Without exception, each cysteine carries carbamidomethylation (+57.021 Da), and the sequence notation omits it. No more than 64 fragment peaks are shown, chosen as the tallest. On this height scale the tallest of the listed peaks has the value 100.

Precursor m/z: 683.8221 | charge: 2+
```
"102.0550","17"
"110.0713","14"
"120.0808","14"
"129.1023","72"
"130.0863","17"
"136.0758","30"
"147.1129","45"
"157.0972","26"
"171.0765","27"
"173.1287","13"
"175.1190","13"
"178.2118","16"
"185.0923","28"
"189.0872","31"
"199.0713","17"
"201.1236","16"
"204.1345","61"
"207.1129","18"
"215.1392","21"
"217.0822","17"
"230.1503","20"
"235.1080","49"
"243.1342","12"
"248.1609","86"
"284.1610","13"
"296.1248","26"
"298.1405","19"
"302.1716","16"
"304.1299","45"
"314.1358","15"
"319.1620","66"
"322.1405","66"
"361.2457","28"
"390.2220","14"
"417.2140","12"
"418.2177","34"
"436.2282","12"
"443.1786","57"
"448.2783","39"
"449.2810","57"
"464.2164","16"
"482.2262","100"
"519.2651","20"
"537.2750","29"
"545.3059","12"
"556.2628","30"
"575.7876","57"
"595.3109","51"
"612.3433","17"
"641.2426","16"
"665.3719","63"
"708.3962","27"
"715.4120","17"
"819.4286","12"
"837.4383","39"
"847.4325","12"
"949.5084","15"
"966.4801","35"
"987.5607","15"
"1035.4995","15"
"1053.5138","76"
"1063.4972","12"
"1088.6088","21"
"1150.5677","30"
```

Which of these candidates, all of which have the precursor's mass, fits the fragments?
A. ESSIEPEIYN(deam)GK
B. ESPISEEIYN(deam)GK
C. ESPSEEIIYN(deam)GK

Answer: C (ESPSEEIIYN(deam)GK). Matched fragment ions of the b and y series: 10 for A, 10 for B and 13 for C.

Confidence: very strong, 99%
Explained peaks:
y1 147.11
y2 204.13
y3 319.16
y4 482.23
y5 595.31
y6 708.40
y7 837.44
y8 966.48
y9 1053.51
y10 1150.57
y10++ 575.79
b2 217.08
b3 314.14
y1-H2O 129.10
y1-NH3 130.09
y4-H2O 464.22
y7-H2O 819.43
y9-H2O 1035.50
b2-H2O 199.07
b3-H2O 296.12
b6-H2O 641.24
a1 102.06
a2 189.09
int. SP-CO 157.10
int. SP 185.09
int. EI-CO 215.14
int. EI 243.13
int. PSEE 443.18
int. PSEEI 556.26
Y immonium 136.08